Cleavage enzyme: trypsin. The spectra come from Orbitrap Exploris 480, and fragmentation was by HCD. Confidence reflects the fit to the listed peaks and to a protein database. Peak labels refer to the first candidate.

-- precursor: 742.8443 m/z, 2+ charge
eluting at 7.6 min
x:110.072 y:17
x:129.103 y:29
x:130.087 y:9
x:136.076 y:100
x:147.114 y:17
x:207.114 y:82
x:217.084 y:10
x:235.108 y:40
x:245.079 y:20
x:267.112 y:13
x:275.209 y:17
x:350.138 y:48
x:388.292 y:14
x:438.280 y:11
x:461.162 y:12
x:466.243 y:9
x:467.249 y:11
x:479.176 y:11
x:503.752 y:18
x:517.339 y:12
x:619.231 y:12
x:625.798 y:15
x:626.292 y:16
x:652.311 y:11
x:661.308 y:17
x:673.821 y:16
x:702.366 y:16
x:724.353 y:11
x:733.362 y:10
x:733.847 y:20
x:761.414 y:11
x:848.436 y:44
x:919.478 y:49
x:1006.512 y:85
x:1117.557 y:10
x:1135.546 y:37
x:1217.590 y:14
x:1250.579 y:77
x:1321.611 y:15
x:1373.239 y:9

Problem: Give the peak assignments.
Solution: 147.11 (y1 +K), 275.21 (y2 +K), 388.29 (y3 +I), 517.34 (y4 +E), 761.41 (y6 +DE), 848.44 (y7 +S), 919.48 (y8 +A), 1006.51 (y9 +S), 503.75 (y9^2+), 1135.55 (y10 +E), 1250.58 (y11 +D), 625.80 (y11^2+), 1321.61 (y12 +A), 661.31 (y12^2+), 235.11 (b2 +YA), 350.14 (b3 +D), 479.18 (b4 +E), 129.10 (y1-H2O), 130.09 (y1-NH3), 1117.56 (y10-H2O), 652.31 (y12-H2O^2+), 461.16 (b4-H2O), 619.23 (b6-H2O), 207.11 (a2), 733.85 (precursor-H2O^2+), 217.08 (int. ES), 245.08 (int. DE), 136.08 (Y immonium)

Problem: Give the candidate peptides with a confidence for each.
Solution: YADESASDEEIKK
Assignment confidence: 99%

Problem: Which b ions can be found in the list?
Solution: b2, b3 and b4.

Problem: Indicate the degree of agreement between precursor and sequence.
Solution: Theoretical m/z = 742.8412, thus error = +4.2 ppm.

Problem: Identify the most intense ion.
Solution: m/z 136.076 represents Y immonium, namely the immonium ion of tyrosine.